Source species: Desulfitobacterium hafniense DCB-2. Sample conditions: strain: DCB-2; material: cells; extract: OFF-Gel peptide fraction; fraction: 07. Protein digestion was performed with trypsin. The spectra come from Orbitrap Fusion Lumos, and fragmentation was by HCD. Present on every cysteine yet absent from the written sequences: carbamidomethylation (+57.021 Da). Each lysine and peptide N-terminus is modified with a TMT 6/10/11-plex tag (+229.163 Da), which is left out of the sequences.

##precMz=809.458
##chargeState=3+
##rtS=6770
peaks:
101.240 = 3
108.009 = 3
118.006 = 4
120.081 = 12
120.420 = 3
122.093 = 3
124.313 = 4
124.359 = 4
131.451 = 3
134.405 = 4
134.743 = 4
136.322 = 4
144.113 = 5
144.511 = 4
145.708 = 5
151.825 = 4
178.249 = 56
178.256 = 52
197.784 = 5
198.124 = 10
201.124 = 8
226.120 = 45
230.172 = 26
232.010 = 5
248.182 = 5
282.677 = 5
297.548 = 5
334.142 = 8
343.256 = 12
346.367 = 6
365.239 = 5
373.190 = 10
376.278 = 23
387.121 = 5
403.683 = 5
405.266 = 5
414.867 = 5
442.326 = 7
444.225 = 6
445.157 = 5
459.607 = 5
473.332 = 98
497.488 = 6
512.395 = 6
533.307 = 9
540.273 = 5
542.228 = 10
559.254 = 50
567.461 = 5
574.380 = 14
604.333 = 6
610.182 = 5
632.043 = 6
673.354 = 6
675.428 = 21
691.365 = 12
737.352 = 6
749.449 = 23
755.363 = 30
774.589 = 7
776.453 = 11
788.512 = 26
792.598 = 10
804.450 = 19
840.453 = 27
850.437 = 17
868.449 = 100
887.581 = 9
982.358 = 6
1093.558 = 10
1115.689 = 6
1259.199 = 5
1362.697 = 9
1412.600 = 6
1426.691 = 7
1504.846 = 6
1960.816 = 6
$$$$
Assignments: y1 +K (376.278), y2 +P (473.332), y3 +T (574.380), y4 +T (675.428), y5 +I (788.512), y6 +V (887.581), y8 +DI (1115.689), b2 +YM(ox) (540.273), b4 +QS (755.363), b5 +I (868.449), b7 +PQ (1093.558), b10 +FAD (1426.691), b3-64 (604.333), b4-64 (691.365), b4-18 (737.352), b5-64 (804.450), b5-18 (850.437), b10-64 (1362.697), a1 (365.239), a5 (840.453), internal FAD (334.142), internal PQF (373.190), internal PQFA (444.225), internal PQFAD (559.254), imm F (120.081), cleaved tag (230.172)
Rank 1: YM(ox)QSIPQFADIVITTPK 99%
Mods: oxidation on M2 | Elemental formula: C106[13C]8H182N22[15N]2O31S | Calculated monoisotopic mass: 2425.3333 Da | Explained intensity: 56% | Bonds covered: 12 of 16 | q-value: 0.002 | Taxon: Desulfitobacterium hafniense | Measured neutral mass: 2425.352 Da | Termini: one end was not made by the enzyme | Order not shown by the fragments: Y1-M2, Q3-S4, P6-Q7, F8-A9